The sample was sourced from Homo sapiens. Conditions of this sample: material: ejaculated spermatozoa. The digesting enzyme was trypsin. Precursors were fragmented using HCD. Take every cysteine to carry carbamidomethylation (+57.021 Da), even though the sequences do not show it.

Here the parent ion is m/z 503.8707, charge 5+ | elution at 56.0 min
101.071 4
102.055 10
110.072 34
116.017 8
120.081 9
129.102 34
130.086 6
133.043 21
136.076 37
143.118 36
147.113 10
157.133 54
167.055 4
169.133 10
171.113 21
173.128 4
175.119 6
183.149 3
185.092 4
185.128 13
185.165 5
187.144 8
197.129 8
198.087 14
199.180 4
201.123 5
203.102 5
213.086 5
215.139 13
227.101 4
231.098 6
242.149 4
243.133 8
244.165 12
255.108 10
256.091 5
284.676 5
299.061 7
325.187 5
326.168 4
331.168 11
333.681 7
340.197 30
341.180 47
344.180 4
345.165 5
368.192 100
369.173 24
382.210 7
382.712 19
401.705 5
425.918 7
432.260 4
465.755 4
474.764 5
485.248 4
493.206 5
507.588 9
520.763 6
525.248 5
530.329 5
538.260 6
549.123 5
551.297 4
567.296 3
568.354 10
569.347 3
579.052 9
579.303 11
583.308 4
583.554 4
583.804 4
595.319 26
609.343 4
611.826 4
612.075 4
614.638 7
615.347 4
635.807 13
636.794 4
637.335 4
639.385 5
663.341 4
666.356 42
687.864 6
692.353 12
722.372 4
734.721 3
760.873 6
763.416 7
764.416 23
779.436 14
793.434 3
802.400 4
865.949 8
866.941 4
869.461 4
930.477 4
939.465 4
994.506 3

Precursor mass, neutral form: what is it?
In daltons, 2514.317, from (m/z − 1.00728) × 5.

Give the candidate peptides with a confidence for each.
ALETLKEPLHITETCLAYREK, very high

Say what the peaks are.
y1 at 147.113 | y3 at 432.260 | y4 at 595.319 | y5 at 666.356 | y5^2 at 333.681 | y6 at 779.436 | y7 at 939.465 | y8^2 at 520.763 | y10^2 at 635.807 | y11^2 at 692.353 | y12^2 at 760.873 | y12^3 at 507.588 | y14^2 at 865.949 | y15^2 at 930.477 | y16^2 at 994.506 | y16^3 at 663.341 | y18^3 at 734.721 | b2 at 185.128 | y1-18 at 129.102 | y1-17 at 130.086 | a2 at 157.133 | int. LET-18 at 326.168 | int. LET at 344.180 | imm(E) at 102.055 | imm(H) at 110.072 | imm(C(cam)) at 133.043 | imm(Y) at 136.076

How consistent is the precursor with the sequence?
The deviation from the calculated m/z of 503.8703 is +0.8 ppm.

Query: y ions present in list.
y1, y3, y4, y5, y6, y7, y8, y10, y11, y12, y14, y15, y16 and y18.

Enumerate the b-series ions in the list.
b2.